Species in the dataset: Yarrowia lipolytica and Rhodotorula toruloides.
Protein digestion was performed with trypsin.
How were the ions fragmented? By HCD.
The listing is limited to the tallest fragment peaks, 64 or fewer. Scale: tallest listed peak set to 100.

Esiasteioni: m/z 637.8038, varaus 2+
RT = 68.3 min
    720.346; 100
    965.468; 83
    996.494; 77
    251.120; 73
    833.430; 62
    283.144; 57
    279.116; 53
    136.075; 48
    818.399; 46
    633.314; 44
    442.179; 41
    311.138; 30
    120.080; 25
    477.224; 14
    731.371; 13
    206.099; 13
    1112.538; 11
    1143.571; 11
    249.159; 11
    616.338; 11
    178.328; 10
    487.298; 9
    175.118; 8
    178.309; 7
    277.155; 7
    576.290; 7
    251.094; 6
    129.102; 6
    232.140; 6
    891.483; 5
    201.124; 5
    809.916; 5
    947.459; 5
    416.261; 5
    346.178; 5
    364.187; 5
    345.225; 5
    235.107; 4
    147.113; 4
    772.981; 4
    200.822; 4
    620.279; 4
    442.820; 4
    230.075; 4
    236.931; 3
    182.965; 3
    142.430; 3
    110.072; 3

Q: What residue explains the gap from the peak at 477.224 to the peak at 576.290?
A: Difference 99.066, in line with valine (V) (residue mass 99.068).

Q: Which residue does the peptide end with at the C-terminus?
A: Arginine, R.

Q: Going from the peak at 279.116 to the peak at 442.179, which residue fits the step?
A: Taking the difference yields 163.063, in agreement with tyrosine (Y), residue mass 163.063.

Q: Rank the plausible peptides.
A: MFYLSGVMNGR
Match confidence: secure

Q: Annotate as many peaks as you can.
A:
imm F	120.080
imm Y	136.075
y1	175.118
LS internal	201.124
y2	232.140
YL-CO internal	249.159
a2	251.120
YL internal	277.155
b2	279.116
FY-CO internal	283.144
FY internal	311.138
YLS-H2O internal	346.178
YLS internal	364.187
b3	442.179
y4	477.224
y5	576.290
y6	633.314
y7	720.346
y8	833.430
y9	996.494
y10	1143.571